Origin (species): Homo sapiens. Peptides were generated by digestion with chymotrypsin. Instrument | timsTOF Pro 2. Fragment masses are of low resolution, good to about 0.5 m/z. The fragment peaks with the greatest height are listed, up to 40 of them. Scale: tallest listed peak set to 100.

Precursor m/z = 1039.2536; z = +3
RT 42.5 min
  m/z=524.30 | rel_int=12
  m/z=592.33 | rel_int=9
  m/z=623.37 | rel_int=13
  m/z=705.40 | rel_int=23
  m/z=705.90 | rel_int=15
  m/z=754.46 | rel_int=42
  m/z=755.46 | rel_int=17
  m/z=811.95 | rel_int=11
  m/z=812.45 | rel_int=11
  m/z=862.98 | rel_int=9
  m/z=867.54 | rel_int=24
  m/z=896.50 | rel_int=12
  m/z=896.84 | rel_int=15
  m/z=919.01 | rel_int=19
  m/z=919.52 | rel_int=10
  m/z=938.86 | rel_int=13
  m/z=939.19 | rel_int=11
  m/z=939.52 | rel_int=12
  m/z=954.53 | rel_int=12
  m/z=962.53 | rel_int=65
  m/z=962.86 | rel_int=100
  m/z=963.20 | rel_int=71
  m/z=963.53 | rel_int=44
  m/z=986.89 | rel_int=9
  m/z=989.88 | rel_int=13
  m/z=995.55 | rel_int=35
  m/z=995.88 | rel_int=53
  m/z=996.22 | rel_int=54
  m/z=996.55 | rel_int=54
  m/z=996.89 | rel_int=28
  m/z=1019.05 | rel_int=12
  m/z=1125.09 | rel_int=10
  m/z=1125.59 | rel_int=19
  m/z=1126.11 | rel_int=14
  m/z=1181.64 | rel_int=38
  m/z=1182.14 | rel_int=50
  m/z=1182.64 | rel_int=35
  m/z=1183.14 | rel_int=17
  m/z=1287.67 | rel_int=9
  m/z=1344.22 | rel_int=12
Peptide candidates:
- AIRNDEELNKLLGGVTIAQGGVLPNIQAVL: highly likely
PTMs: none
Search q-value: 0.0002
Observed mass: 3114.739 Da
Order not fixed by the main ion series: A1-K10, G13-V15, T16-I17, G20-V22, P24-N25
Peak assignments: 592.33 b10++, 705.40 b12++, 754.46 y7, 755.46 y7 M+1, 811.95 b15++, 867.54 y8, 896.50 b26+++, 919.01 b17++, 939.19 b27+++, 954.53 b18++, 962.86 b28+++, 995.88 b29+++, 1019.05 b19++, 1125.59 b22++, 1182.14 b23++, 1287.67 b25++, 1344.22 b26++